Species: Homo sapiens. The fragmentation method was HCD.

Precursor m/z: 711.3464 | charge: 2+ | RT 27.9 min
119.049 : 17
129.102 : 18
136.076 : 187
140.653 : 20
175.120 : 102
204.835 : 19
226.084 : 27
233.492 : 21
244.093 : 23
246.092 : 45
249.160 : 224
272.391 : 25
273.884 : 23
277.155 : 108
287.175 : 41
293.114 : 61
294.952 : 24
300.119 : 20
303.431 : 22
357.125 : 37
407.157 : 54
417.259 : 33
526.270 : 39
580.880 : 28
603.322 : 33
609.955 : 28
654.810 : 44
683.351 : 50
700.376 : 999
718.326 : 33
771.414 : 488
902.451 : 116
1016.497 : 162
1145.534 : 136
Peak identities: y1+ +R at 175.120, y3+ +NK at 417.259, y5+ +GE at 603.322, y6+ +P at 700.376, y7+ +A at 771.414, y8+ +M at 902.451, y9+ +N at 1016.497, y10+ +E at 1145.534, y11++ +Y at 654.810, b2+ +IY at 277.155, y6-NH3+ at 683.351, a2+ at 249.160, int EN-H2O at 226.084, int EN at 244.093, int NM at 246.092, int YE at 293.114, int YEN at 407.157, imm(Y) at 136.076
Peptide: IYENMAPGENKR
Certainty: 99%
PTMs: none; Molecular formula: C60H96N18O20S; Monoisotopic mass: 1420.6769 Da; Intensity explained: 87%; Precursor neutral mass: 1420.678 Da